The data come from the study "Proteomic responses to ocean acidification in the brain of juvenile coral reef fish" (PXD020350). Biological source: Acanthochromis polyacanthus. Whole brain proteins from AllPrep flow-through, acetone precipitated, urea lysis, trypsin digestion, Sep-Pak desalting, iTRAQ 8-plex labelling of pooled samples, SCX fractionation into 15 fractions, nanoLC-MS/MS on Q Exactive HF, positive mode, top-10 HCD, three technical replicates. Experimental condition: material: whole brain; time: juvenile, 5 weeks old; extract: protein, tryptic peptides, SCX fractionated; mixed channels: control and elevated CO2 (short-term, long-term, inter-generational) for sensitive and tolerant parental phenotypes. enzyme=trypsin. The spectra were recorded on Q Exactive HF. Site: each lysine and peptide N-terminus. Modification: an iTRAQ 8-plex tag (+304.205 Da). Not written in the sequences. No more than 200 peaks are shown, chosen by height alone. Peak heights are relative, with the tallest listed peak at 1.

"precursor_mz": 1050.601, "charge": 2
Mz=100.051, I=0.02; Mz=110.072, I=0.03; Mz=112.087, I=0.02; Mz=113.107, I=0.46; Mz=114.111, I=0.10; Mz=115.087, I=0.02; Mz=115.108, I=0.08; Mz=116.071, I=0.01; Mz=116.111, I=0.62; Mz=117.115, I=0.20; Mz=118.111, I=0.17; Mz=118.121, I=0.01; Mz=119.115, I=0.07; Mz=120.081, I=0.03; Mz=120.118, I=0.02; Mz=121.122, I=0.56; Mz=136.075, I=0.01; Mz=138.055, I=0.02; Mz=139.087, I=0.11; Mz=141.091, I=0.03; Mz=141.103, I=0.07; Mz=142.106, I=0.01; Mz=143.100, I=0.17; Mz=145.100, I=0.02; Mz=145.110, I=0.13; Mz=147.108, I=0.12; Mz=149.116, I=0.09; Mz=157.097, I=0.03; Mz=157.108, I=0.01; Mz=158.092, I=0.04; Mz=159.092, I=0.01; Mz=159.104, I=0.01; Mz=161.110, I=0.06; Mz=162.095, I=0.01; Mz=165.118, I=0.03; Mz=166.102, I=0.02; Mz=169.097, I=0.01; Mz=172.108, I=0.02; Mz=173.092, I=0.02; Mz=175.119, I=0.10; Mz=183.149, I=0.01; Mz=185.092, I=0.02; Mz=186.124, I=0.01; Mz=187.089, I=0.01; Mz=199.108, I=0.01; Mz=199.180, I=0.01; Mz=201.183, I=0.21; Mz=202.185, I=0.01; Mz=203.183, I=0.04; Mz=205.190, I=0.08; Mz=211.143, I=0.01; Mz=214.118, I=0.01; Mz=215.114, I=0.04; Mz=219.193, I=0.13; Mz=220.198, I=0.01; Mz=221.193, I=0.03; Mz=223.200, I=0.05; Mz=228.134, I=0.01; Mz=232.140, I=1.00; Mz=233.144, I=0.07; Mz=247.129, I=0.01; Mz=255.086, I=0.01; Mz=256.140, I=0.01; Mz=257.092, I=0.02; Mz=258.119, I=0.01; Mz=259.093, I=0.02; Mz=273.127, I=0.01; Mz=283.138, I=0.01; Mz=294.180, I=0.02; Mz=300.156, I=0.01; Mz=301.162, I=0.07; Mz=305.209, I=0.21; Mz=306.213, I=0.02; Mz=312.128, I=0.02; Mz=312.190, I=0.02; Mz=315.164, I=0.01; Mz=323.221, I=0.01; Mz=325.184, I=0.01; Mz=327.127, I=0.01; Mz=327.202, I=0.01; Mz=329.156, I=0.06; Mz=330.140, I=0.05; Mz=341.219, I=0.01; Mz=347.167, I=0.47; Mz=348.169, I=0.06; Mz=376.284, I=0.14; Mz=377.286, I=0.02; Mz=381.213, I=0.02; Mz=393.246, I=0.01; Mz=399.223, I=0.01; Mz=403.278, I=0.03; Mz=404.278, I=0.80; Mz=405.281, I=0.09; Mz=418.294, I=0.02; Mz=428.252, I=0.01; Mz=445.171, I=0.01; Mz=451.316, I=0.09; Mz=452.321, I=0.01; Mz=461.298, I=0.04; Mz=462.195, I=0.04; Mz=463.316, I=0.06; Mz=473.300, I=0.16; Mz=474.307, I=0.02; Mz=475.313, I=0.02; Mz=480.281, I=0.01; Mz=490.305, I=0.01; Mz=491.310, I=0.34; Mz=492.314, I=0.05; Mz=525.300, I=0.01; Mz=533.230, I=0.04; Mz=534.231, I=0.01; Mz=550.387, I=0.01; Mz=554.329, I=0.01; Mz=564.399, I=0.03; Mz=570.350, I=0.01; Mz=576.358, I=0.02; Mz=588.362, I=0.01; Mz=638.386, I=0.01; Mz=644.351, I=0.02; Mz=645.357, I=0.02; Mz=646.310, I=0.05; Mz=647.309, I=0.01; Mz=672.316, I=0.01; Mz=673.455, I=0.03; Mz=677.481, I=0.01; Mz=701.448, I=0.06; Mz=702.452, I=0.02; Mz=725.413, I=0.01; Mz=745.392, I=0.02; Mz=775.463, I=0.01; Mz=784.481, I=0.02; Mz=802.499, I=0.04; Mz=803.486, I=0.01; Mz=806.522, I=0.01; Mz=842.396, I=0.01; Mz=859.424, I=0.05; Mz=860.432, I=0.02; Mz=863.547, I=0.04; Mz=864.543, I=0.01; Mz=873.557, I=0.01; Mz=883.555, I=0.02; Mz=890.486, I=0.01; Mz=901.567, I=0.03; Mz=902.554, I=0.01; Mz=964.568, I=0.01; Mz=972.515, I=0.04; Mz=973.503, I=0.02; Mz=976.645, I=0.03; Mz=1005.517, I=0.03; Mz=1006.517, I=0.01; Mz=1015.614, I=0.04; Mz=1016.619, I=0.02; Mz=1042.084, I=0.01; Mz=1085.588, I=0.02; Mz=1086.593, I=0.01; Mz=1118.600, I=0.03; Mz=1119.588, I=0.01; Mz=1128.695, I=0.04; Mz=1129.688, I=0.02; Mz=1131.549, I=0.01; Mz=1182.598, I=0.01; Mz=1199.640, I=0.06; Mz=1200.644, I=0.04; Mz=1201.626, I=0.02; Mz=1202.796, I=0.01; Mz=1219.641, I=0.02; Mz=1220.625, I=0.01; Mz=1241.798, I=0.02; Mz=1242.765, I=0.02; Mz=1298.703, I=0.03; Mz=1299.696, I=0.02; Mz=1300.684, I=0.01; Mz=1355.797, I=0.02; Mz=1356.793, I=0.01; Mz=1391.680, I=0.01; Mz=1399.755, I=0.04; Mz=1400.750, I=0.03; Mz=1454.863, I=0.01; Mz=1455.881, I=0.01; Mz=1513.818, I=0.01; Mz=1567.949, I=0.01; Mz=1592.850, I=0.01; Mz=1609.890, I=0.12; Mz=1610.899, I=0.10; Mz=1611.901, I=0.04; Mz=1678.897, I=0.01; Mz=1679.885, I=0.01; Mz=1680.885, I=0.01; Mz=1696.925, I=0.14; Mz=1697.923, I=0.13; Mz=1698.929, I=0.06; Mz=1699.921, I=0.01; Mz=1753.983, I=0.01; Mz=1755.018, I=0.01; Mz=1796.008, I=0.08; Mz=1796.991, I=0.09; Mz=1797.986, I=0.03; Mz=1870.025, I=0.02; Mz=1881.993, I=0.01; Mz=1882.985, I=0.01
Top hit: VSPITVNLINVLADN[Deamidated]GR
Est. probability: 0.99
Alternatives: none close
Mods: deamidation on N15
Share of listed intensity explained: 71%
Bond coverage: 16 of 16
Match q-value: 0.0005
Observed mass: 2099.187 Da
Order not fixed by the main ion series: none
Matched peaks: y(2) 232.140, b(1) 404.278, tag reporter 116.111, tag reporter 121.122, y(3) 347.167, tag reporter 113.107, b(2) 491.310, tag reporter 117.115, tag reporter 118.111, b(2)-H2O 473.300, a(1) 376.284, y(16) 1696.925, y(16)+i 1697.923, y(15) 1609.890, y(1) 175.119, y(15)+i 1610.899, tag reporter 114.111, b(1)+i 405.281, tag reporter 115.108, y(2)+i 233.144, tag reporter 119.115, y(16)+2i 1698.929, a(2) 463.316, b(4) 701.448, y(11) 1199.640, y(3)+i 348.169, y(3)-H2O 329.156, y(8) 859.424, b(2)+i 492.314, y(6) 646.310, y(3)-NH3 330.140, b(8) 1128.695, y(11)+i 1200.644, b(5) 802.499, y(13) 1399.755, y(15)+2i 1611.901, b(7) 1015.614, y(4) 462.195, y(5) 533.230, y(9) 972.515, y(2)-NH3 215.114, y(1)-NH3 158.092, y(13)+i 1400.750, y(12) 1298.703, int(SP-CO) 157.097, b(6) 901.567, a(4) 673.455, y(8)+i 860.432, b(2)-H2O+i 474.307, b(5)-H2O 784.481, y(7) 745.392, b(7)+i 1016.619, b(4)+i 702.452, imm(R-NH3) 112.087, y(10) 1085.588, b(10) 1355.797, int(SP) 185.092, tag reporter 120.118, a(1)+i 377.286, int(PIT-H2O) 294.180, int(PIT) 312.190, b(6)-H2O 883.555, y(12)+i 1299.696, b(3)-H2O 570.350, y(16)-NH3 1679.885, y(6)+i 647.309, int(PI-CO) 183.149, int(PITVN) 525.300, y(10)+i 1086.593, int(PI) 211.143, int(VNL) 327.202, b(10)+i 1356.793, precursor-NH3^2 1042.084, int(VN) 214.118, int(PITVNL) 638.386, int(TVN) 315.164, y(4)-NH3 445.171, y(1)-H2O 157.108, int(NL) 228.134, y(11)-NH3 1182.598, int(SPIT) 399.223, y(15)-NH3 1592.850, b(3) 588.362, int(LAD) 300.156, b(12) 1567.949, int(VN-CO) 186.124, y(8)-NH3 842.396, int(NLI) 341.219, y(16)-H2O 1678.897, y(16)+3i 1699.921, tag reporter 118.121, y(16)-NH3+i 1680.885, y(5)+i 534.231, int(ITVN) 428.252